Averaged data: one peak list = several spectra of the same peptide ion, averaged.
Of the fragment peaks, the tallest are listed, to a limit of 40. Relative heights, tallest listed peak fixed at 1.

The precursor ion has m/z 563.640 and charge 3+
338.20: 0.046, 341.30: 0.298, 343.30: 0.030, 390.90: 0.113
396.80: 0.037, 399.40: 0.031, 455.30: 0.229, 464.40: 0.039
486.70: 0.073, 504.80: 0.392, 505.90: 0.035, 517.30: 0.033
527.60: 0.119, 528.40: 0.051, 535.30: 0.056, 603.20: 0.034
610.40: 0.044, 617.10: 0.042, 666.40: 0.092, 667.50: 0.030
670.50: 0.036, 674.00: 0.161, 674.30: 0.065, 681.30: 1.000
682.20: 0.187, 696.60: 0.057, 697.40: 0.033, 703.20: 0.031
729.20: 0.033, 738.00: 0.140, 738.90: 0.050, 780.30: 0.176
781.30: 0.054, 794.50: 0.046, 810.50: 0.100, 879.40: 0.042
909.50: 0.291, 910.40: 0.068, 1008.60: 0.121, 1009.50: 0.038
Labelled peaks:
y5	681.30
y5 2+	341.30
y6 +V	780.30
y6 2+	390.90
y7 +V	879.40
y12 2+	674.00
y13 2+ +Q	738.00
y14 2+ +L	794.50
b3 +TLQ	343.30
b6 +PGL	610.40
b8 +SL	810.50
b9 +V	909.50
b9 2+	455.30
b10 +V	1008.60
b10 2+	504.80
b8-H2O 2+	396.80
y5 13C	682.20
y6 13C	781.30
b9 13C	910.40
b10 13C	1009.50
Best hit: TLQPGLSLVVPFM[+15.9949]DR
Confidence: 0.99
Calculated mass: 1687.8967 Da
Matched intensity: 78%
Bond coverage: 7 of 14

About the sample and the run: Taxon: Escherichia coli. The peptide ions were fragmented by CID. Low-resolution MS/MS; allow 0.5 m/z on fragment masses.